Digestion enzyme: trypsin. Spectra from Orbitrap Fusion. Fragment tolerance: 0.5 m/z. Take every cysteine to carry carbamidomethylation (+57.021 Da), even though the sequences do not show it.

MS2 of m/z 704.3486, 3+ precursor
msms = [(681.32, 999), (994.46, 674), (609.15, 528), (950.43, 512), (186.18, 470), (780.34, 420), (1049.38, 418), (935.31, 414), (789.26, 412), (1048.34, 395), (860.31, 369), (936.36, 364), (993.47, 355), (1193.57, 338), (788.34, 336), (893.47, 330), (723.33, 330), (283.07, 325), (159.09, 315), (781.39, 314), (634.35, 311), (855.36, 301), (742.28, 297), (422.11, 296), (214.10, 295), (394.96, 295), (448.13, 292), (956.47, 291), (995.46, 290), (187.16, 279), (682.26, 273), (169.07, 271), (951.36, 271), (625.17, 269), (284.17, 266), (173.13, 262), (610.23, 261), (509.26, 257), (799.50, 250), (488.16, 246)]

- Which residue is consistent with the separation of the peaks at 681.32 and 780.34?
  The step is 99.02; valine (V) has residue mass 99.07 and matches it.

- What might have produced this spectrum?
  #1 YFHPENM[Oxidation]ILGIVGDFNTK (0.99)

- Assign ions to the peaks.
  283.07: a2; 394.96: b6^2; 448.13: b3; 509.26: y4; 681.32: y6; 682.26: y6 13C; 780.34: y7; 788.34: b6; 893.47: y8; 935.31: b7; 950.43: y9; 951.36: y9 13C; 1048.34: b8

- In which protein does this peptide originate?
  Peptidase M16-like (Tery_2774, Q110W7), residues 234 to 251.